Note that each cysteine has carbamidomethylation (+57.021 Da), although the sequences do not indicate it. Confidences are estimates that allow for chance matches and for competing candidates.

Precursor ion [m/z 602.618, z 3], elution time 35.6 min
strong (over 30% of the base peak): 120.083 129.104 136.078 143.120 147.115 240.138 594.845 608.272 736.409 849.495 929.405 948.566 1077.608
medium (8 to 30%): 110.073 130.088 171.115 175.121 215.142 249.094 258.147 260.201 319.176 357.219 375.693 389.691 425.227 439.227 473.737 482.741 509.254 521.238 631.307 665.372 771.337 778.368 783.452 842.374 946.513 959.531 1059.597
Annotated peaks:
mz,ion
175.12,y1 +R
319.18,y3 +SG
521.24,y5 +SD
608.27,y6 +S
771.34,y7 +Y
842.37,y8 +A
929.41,y9 +S
171.12,b2 +GL
631.31,b6
778.37,b7 +F
389.69,b7²⁺
439.23,b8²⁺ +V
482.74,b9²⁺ +S
473.74,b9-H2O²⁺
509.25,b10-H2O²⁺
143.12,a2
110.07,immonium H
120.08,immonium F
136.08,immonium Y
Candidate peptides:
1) GLADHHFVSAYSSDSGR (99%)
Mods: none; Elemental formula: C77H112N24O27; Calculated mass: 1804.8129 Da; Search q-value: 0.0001; Neutral mass: 1804.832 Da
Further peaks fit a co-eluting peptide: KEVLANGAYLK/2 at m/z 603.36, with y1 147.12, b2 258.15, y2 260.20, b3 357.22, y6 665.37, y7 736.41, y8 849.50, b9 946.51, y9 948.57, b10 1059.60, y10 1077.61

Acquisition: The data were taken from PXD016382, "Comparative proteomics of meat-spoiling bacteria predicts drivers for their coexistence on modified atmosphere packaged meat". Conditions of this sample: material: bacterial cells; medium: meat simulation medium; time: exponential growth phase. Cleavage enzyme: trypsin. MS/MS on Q Exactive HF-X, fragmentation by HCD.